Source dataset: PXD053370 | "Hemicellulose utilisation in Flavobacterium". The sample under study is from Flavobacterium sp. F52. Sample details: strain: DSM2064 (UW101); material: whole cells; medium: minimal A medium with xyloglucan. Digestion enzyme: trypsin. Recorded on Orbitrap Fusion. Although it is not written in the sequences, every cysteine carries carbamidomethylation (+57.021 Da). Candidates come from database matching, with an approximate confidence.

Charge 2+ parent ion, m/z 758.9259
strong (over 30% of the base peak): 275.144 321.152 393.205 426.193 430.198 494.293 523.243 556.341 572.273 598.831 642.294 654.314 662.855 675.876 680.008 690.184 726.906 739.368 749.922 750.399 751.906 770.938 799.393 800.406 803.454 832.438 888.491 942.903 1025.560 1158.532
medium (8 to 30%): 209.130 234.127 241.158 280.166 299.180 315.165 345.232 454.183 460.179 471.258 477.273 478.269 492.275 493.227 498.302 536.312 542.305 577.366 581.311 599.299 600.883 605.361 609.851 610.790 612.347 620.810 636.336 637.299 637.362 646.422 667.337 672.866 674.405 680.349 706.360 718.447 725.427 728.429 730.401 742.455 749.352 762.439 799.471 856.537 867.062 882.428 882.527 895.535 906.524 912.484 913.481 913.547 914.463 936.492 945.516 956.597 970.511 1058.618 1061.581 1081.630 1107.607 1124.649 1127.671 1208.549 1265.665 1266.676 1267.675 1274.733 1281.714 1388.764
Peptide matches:
  KYTVLLYLSSMAK	0.99
Mods: none; Calculated mass: 1515.8371 Da; Share of listed intensity explained: 19%; Cleavages seen: 7 of 12; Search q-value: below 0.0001
Matched peaks:
ion	m/z
b2-NH3	275.14
b4	492.28
a5	577.37
b5	605.36
y6	636.34
b6	718.45
p-H2O++	749.92
p-NH3++	750.40
y7	799.39
y8	912.48
y9	1025.56
b9	1081.63
y10-NH3	1107.61
y10	1124.65
b11-H2O	1281.71
y12	1388.76